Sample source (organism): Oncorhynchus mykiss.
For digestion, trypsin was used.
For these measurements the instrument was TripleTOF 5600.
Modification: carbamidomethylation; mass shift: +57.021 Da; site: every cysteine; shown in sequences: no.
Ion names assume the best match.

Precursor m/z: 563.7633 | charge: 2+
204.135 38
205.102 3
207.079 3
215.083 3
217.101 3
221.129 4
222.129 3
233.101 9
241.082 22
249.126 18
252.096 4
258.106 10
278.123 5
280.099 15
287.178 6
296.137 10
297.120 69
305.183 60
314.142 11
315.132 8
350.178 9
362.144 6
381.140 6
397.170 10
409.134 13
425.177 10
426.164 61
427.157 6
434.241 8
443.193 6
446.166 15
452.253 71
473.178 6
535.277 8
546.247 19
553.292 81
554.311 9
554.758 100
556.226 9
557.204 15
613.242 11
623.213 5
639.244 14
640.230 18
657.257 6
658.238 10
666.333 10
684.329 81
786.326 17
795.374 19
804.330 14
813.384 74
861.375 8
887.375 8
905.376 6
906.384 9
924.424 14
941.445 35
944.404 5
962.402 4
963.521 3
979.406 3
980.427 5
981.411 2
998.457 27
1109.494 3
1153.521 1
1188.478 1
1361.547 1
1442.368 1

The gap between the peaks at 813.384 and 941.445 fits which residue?
The distance between the peaks is 128.061, which fits the residue mass of glutamine (Q), 128.059.

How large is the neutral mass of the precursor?
Mass (neutral) 1125.512 Da, computed as (m/z − 1.00728) × 2.

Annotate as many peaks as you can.
204.135: y2
305.183: y3
452.253: y4
553.292: y5
684.329: y6
813.384: y7
941.445: y8
998.457: y9
314.142: b3
443.193: b4
980.427: b9
434.241: y4-H2O
535.277: y5-H2O
666.333: y6-H2O
795.374: y7-H2O
924.424: y8-NH3
296.137: b3-H2O
297.120: b3-NH3
425.177: b4-H2O
426.164: b4-NH3
556.226: b5-H2O
557.204: b5-NH3
657.257: b6-H2O
658.238: b6-NH3
804.330: b7-H2O
905.376: b8-H2O
906.384: b8-NH3
962.402: b9-H2O
554.758: parent-H2O 2+
221.129: int TF-CO
249.126: int TF
315.132: int GQE

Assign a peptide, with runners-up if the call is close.
- QGQEMTFTGK [high]